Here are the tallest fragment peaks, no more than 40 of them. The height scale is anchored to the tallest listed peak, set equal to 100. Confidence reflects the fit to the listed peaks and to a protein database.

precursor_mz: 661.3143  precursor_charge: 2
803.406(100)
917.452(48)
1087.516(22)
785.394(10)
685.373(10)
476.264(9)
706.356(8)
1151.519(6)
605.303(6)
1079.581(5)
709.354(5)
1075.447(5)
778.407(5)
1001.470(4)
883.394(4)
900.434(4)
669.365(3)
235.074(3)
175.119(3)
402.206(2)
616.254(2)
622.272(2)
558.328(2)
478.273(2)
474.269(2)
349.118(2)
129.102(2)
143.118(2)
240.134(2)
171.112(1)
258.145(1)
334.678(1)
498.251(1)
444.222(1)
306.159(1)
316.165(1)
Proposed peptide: AVSM[Oxidation]NPTEGLMR [99%]
Calculated monoisotopic mass: 1320.6166 Da
Matched intensity: 80%
Bonds covered: 9 of 11
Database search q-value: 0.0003
Stretches of unproven order: A1-V2, G9-L10
Ion assignments: {"143.12": "a(2)", "171.11": "b(2)", "175.12": "y(1)", "235.07": "int. SM[Oxidation]", "240.13": "b(3)-H2O", "258.15": "b(3)", "306.16": "y(2)", "349.12": "int. SM[Oxidation]N", "402.21": "y(7)²⁺", "476.26": "y(4)", "498.25": "int. PTEGL", "605.30": "y(5)", "706.36": "y(6)", "785.39": "y(7)-H2O", "803.41": "y(7)", "900.43": "y(8)-NH3", "917.45": "y(8)", "1087.52": "y(10)-CH4SO", "1151.52": "y(10)"}

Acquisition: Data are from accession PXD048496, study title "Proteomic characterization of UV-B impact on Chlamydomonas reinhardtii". Organism: Chlamydomonas reinhardtii. Sample conditions: material: cells, membrane-enriched pellet; treatment: control (UV-B blocked); time: 16 h; medium: High Salt Medium. Proteins were subjected to digestion with trypsin. Acquisition instrument: Q Exactive HF.